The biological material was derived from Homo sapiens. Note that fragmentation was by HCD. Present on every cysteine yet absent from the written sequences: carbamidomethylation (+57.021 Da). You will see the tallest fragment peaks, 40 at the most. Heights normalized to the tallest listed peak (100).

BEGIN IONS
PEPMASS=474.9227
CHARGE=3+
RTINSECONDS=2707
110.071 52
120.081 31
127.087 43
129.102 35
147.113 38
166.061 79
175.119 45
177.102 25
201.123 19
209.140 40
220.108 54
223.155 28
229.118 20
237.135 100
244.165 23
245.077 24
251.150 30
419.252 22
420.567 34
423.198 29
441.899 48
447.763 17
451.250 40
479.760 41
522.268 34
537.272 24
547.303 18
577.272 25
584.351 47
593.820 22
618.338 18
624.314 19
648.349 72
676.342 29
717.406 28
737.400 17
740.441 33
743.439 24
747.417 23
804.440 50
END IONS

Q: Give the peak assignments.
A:
147.113  y(1)
547.303  y(4)
648.349  y(5)
747.417  y(6)
804.440  y(7)
451.250  y(8)++
479.760  y(9)++
537.272  y(10)++
593.820  y(11)++
441.899  y(12)+++
237.135  b(2)
522.268  b(5)
676.342  b(7)
129.102  y(1)-H2O
584.351  y(5)-CH4SO
740.441  y(7)-CH4SO
419.252  y(8)-CH4SO++
447.763  y(9)-CH4SO++
209.140  a(2)
201.123  int(VT)
223.155  int(HL-CO)
229.118  int(LD)
251.150  int(HL)
423.198  int(HLDG)
110.071  H immonium

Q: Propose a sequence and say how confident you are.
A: VHLDGPGVTRPM[+15.9949]K
Confidence: 0.99
Next best: n/a